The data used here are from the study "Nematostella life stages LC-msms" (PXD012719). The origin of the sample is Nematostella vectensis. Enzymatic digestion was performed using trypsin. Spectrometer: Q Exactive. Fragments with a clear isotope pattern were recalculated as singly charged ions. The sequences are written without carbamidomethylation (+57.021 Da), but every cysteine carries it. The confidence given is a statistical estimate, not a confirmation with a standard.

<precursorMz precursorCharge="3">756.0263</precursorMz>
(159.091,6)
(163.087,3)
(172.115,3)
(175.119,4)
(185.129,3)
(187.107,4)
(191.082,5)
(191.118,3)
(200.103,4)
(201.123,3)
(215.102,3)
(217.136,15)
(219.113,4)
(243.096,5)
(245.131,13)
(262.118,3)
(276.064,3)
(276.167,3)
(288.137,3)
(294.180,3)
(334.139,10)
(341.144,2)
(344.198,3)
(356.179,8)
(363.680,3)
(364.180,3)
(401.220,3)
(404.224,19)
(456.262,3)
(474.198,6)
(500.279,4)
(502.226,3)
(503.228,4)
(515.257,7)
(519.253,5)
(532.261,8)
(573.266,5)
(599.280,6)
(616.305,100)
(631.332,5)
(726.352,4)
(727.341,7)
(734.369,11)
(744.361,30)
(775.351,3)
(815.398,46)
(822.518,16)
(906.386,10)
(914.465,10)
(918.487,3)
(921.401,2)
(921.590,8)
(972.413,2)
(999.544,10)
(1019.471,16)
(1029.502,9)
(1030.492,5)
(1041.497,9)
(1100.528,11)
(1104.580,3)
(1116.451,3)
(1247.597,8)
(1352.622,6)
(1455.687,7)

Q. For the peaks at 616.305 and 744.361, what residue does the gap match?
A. Between the peaks lies a gap of 128.056, matching glutamine (Q), for which the residue mass is 128.059.

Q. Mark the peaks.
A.
- y1 +R, 175.12
- y2 +T, 276.17
- y3 +Q, 404.22
- y4 +D, 519.25
- y5 +P, 616.31
- y6 +Q, 744.36
- y7 +A, 815.40
- y8 +V, 914.47
- y9 +D, 1029.50
- y9++, 515.26
- y10 +A, 1100.53
- y11 +F, 1247.60
- b2 +ML, 245.13
- b3 +V, 344.20
- b4 +G, 401.22
- b5 +M, 532.26
- b6 +V, 631.33
- b8 +DC, 906.39
- b9 +I, 1019.47
- y4-NH3, 502.23
- y5-NH3, 599.28
- y6-H2O, 726.35
- y6-NH3, 727.34
- y6-H2O++, 363.68
- a2, 217.14
- internal VD-CO, 187.11
- internal FA-CO, 191.12
- internal AQ, 200.10
- internal VD, 215.10
- internal FA, 219.11
- internal DC, 276.06
- internal VGM, 288.14
- internal FAD, 334.14
- internal QPD, 341.14

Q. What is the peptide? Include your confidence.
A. MLVGMVDCIFADVAQPDQTR
Probability correct: 0.99

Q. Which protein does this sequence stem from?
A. rRNA 2'-O-methyltransferase fibrillarin (NEMVEDRAFT_v1g186929, A7S8G2), residues 203 to 222.